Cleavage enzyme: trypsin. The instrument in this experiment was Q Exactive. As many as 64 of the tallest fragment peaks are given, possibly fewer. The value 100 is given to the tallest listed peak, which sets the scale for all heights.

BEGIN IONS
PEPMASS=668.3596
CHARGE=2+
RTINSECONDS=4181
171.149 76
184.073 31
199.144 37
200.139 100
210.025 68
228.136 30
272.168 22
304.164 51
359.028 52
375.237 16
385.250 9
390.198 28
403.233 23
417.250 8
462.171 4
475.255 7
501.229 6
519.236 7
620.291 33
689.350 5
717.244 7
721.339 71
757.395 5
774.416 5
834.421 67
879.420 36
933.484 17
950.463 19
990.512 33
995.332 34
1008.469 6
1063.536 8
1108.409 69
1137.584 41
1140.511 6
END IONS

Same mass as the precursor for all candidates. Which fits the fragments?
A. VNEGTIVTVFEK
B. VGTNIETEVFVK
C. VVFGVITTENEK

C, sequence VVFGVITTENEK. The b and y ions that match come to 1 for A, 0 for B and 10 for C.

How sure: 0.99
Peak assignments:
m/z 390.198: y3
m/z 519.236: y4
m/z 620.291: y5
m/z 721.339: y6
m/z 834.421: y7
m/z 933.484: y8
m/z 990.512: y9
m/z 1137.584: y10
m/z 199.144: b2
m/z 403.233: b4
m/z 501.229: y4-H2O
m/z 171.149: a2
m/z 375.237: a4
m/z 304.164: int(VFG)
m/z 417.250: int(FGVI)